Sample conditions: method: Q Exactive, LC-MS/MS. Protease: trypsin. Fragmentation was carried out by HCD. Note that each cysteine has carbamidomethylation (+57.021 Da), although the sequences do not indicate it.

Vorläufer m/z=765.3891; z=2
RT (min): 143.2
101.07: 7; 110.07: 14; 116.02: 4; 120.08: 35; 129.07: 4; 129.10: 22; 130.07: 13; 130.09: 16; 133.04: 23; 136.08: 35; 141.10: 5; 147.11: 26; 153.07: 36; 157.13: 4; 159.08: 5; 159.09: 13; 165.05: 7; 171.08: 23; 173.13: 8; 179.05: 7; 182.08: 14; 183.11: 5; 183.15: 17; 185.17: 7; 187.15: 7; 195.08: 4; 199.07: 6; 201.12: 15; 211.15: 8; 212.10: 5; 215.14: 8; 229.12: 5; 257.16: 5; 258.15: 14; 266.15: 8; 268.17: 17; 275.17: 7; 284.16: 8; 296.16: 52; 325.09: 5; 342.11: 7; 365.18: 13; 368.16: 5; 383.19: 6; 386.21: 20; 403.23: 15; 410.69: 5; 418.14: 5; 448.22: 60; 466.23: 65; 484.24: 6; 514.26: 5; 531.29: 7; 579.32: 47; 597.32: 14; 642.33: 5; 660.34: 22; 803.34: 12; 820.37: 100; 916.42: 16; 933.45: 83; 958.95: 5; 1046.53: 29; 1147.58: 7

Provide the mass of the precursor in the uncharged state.
A neutral mass of 1528.764 Da follows from (m/z − 1.00728) × 2.

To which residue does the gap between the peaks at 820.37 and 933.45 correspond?
The interval measures 113.08 and matches leucine or isoleucine (L/I), residue mass 113.08.

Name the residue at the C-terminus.
Lysine [K].

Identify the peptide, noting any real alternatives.
(-17.03)-QALSTLLCEQQQK (confidence 99%)

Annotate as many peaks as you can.
ion	m/z
y1+	147.11
y2+	275.17
y3+	403.23
y4+	531.29
y5+	660.34
y6+	820.37
y6++	410.69
y7+	933.45
y8+	1046.53
y9+	1147.58
b3+	296.16
b4+	383.19
b5+	484.24
b6+	597.32
y1-H2O+	129.10
y1-NH3+	130.09
y2-H2O+	257.16
y2-NH3+	258.15
y3-NH3+	386.21
y4-NH3+	514.26
y5-H2O+	642.33
y6-NH3+	803.34
y7-NH3+	916.42
b4-H2O+	365.18
b5-H2O+	466.23
b6-H2O+	579.32
a3+	268.17
int(LS-CO)	173.13
int(LS-H2O)	183.11
int(TL-CO)	187.15
int(LS)	201.12
int(TL)	215.14
int(CEQ)	418.14
imm Q	101.07
imm C(cam)	133.04